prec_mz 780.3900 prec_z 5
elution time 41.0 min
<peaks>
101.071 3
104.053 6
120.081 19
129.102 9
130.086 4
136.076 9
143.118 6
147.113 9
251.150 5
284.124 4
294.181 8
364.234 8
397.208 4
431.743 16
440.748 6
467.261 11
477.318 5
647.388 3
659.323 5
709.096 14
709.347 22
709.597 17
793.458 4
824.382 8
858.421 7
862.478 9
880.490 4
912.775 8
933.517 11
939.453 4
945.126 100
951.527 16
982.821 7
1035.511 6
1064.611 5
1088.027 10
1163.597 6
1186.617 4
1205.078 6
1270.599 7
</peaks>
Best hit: IHLISTQSAIPYALRVELEDWNGRTSTADYAMFK picked at isotope +1 (70%) or IHLISTQSAIPYALRVELEDWN(deam)GRTSTADYAMFK (20%)
Protein's organism: Homo sapiens
Ion assignments, taking the likeliest candidate:
ion	m/z
y24+++	945.126
immonium F	120.081
b9	951.527
b8-H2O++	431.743
b9-H2O	933.517
b9-H2O++	467.261
y1	147.113
b8-H2O	862.478
immonium Y	136.076
y1-H2O	129.102
y23+++	912.775
y2	294.181
b3	364.234
y14++	824.382
y22+++	858.421
y25+++	982.821
immonium M	104.053
y27+++	1035.511
b8++	440.748
b4	477.318
b2	251.150
b10	1064.611
y5	659.323
y1-NH3	130.086
b8	880.490
b7	793.458
b6-H2O	647.388
immonium Q	101.071

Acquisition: Sampled organism(s): Homo sapiens. Protease: trypsin. The fragmentation method was HCD.